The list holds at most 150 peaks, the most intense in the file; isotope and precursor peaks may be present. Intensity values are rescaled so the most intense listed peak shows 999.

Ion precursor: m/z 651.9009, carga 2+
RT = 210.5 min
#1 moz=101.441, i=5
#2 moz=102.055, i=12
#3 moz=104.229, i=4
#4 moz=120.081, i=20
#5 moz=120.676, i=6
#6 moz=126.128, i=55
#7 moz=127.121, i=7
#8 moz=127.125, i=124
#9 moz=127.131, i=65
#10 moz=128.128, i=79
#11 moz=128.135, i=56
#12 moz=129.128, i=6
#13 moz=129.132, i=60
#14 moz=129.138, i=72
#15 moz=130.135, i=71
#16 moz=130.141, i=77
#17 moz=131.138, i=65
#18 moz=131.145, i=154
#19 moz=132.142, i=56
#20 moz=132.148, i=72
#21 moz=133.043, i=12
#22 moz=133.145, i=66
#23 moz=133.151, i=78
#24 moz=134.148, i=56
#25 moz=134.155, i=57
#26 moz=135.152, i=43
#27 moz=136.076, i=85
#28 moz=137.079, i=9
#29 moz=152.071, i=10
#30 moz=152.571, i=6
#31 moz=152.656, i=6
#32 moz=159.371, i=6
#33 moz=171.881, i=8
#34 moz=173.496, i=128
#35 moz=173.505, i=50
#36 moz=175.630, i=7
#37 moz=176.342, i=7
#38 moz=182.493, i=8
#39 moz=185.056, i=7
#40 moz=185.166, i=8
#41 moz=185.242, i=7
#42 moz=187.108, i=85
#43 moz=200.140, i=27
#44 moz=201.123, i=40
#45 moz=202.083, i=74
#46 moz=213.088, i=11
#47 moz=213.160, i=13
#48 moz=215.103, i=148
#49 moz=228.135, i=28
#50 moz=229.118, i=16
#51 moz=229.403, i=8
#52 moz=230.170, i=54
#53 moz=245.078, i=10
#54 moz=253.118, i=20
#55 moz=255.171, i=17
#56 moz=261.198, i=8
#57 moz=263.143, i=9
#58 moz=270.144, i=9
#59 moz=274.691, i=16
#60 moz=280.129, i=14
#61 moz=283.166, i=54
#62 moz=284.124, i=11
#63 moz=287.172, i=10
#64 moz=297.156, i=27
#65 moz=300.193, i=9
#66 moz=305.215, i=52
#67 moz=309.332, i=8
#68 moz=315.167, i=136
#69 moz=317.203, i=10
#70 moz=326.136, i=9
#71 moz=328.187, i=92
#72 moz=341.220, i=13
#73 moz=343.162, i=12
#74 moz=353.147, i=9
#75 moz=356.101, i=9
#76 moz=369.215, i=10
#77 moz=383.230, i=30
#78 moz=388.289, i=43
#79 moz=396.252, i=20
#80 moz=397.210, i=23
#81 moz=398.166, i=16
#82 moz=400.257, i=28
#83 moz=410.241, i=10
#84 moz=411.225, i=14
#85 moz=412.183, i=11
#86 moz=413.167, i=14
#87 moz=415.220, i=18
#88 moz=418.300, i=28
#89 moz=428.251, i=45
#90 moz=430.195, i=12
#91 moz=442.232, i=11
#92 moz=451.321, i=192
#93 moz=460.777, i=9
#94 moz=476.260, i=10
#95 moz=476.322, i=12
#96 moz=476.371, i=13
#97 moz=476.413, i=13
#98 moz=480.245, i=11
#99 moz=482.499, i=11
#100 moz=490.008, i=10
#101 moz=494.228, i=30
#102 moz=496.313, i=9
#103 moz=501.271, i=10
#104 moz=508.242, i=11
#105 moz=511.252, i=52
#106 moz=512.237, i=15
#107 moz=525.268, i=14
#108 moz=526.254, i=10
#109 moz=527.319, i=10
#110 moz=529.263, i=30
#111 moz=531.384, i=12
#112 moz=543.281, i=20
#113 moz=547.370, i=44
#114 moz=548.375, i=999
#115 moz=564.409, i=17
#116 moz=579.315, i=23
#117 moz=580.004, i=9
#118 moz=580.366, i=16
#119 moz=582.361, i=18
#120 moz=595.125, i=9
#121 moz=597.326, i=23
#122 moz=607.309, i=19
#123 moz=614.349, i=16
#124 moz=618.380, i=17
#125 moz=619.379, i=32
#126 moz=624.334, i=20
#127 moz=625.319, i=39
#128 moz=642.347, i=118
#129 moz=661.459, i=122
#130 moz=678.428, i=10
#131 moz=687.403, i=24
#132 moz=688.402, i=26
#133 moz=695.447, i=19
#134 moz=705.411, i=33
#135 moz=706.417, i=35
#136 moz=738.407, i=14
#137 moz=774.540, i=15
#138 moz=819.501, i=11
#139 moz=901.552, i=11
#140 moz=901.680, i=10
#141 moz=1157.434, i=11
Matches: {"DVLSNLIPK[TMTpro]": "99%"}
Modified residues: a TMTpro tag on K9; Elemental formula: C53[13C]7H104N12[15N]2O17; Calculated monoisotopic mass: 1301.7879 Da; Matched intensity: 70%; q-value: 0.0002; Protein: Citrate synthase, mitochondrial (Cs, Q9CZU6); Position in protein: 35-43; Taxon: Mus musculus; Precursor neutral mass: 1301.787 Da
Assigned peaks: tag reporter at 126.128, tag reporter at 127.121, tag reporter at 127.125, tag reporter at 127.131, tag reporter at 128.128, tag reporter at 128.135, tag reporter at 129.128, tag reporter at 129.132, tag reporter at 129.138, tag reporter at 130.135, tag reporter at 130.141, tag reporter at 131.138, tag reporter at 131.145, tag reporter at 132.142, tag reporter at 132.148, tag reporter at 133.145, tag reporter at 133.151, tag reporter at 134.148, tag reporter at 134.155, tag reporter at 135.152, internal VL-CO at 185.166, a2 at 187.108, internal NL-CO at 200.140, internal LS at 201.123, internal SN at 202.083, internal VL at 213.160, b2 at 215.103, internal NL at 228.135, internal LSN-H2O at 297.156, a3 at 300.193, whole tag at 305.215, internal LSN at 315.167, b3 at 328.187, internal NLI at 341.220, b4-H2O at 397.210, b4 at 415.220, internal LSNL at 428.251, y1 at 451.321, a5 at 501.271, b5-H2O at 511.252, b5-NH3 at 512.237, b5 at 529.263, y2 at 548.375, a6 at 614.349, b6-H2O at 624.334, b6-NH3 at 625.319, b6 at 642.347, y3 at 661.459, b7-NH3 at 738.407, y4 at 774.540

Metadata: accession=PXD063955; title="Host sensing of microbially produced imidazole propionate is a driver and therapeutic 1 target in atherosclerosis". The sample is from Mus musculus. Digestion enzyme: trypsin. Spectra were acquired by HCD fragmentation; the instrument was Orbitrap Fusion.